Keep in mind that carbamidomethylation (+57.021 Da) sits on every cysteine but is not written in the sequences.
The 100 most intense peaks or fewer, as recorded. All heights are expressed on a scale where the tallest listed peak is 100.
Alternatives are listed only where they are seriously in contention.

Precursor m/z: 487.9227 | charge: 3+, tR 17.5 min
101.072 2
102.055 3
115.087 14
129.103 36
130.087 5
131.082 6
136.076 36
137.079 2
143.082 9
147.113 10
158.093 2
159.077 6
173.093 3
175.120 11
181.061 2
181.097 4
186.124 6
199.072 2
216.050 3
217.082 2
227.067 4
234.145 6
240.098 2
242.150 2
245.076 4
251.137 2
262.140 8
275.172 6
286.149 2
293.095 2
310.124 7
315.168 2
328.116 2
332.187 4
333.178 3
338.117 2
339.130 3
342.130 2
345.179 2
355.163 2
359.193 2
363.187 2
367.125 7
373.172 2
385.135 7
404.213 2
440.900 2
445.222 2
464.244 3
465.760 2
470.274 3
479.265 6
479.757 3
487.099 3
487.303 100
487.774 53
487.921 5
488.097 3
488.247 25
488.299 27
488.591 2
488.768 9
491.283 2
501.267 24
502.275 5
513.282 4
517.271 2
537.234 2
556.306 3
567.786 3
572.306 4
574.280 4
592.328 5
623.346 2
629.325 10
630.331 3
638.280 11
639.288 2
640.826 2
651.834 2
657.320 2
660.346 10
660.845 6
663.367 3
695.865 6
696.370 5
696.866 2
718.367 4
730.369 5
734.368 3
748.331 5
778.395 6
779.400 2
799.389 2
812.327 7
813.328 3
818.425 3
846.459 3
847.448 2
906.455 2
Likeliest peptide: AAGKEVQDATKESK, firm, 99%
Bonds covered: 11 of 13 | Order taken from the database: G3-K4, E5-V6
Fragment ions: {"129.10": "y(1)-18", "115.09": "a(2)", "660.35": "y(12)^2", "147.11": "y(1)", "143.08": "b(2)", "234.15": "y(2)", "778.40": "y(7)", "660.85": "y(12)^2 13C", "695.87": "y(13)^2", "487.92": "parent^3", "592.33": "y(5)", "130.09": "y(1)-17", "696.37": "y(13)^2 13C", "332.19": "y(6)^2", "663.37": "y(6)", "464.24": "y(13)^3", "567.79": "y(10)^2", "556.31": "b(6)", "102.06": "Imm-E", "173.09": "y(3)-18^2", "445.22": "y(8)-17^2", "906.46": "y(8)", "345.18": "y(3)-18", "491.28": "y(4)", "696.87": "y(13)^2 13C2", "799.39": "b(8)", "779.40": "y(7) 13C", "315.17": "internal-GKE", "363.19": "y(3)", "101.07": "Imm-Q", "651.83": "y(12)-17^2", "359.19": "internal-TKE"}
Probable co-eluting peptide: EDTGAPAGEK [z=2] - b(2) 245.08, y(3) 333.18, y(4) 404.21, y(5) 501.27, y(6) 572.31, y(7) 629.33, y(8) 730.37

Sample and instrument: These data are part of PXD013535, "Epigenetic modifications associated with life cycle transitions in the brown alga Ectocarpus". Species of origin: Ectocarpus siliculosus. The sample: strain: Ec32; material: histones from isolated nuclei; extract: acid-extracted histones, SDS-PAGE gel band, protease digest. The protease here was trypsin. Note that the data were acquired on Q Exactive HF-X with HCD fragmentation.